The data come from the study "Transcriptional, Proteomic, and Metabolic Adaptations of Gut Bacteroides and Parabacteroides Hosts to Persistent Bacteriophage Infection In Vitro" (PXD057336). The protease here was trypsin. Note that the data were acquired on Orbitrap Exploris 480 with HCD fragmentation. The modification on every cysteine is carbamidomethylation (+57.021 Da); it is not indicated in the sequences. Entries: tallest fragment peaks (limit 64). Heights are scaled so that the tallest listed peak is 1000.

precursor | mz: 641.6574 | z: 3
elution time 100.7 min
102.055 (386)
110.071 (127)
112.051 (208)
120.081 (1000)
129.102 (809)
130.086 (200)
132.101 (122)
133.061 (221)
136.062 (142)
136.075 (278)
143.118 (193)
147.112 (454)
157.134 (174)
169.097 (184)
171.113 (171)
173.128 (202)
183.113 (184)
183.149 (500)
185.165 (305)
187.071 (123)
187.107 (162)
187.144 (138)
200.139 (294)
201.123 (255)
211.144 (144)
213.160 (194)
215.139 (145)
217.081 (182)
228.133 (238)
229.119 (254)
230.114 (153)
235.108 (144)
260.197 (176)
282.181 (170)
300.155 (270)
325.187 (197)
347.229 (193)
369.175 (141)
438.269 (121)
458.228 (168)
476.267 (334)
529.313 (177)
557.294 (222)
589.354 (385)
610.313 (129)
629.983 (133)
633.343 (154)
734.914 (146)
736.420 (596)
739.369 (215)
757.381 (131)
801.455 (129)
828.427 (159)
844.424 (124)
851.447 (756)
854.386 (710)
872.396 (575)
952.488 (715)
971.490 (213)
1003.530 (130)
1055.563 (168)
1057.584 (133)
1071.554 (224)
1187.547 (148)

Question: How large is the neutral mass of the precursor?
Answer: 1921.950 Da, i.e. (m/z − 1.00728) × 3.

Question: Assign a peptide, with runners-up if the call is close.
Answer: EGEVKDVDVTDFIESLK
Probability correct: 0.99

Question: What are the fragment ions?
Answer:
ion	m/z
a1	102.055
immonium F	120.081
y1-H2O	129.102
y1-NH3	130.086
y1	147.112
internal-VT-CO	173.128
internal-VT-H2O	183.113
b2	187.071
internal-VT	201.123
internal-TD	217.081
internal-EV	229.119
y2	260.197
y3	347.229
y4	476.267
y5	589.354
y11 2+	633.343
y6	736.420
b7-H2O	739.369
b7	757.381
y7	851.447
b8-H2O	854.386
b8	872.396
y8	952.488
b11	1187.547

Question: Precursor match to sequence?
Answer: Calculated m/z: 641.6580; error: -0.9 ppm.

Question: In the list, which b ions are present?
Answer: b2, b7, b8 and b11.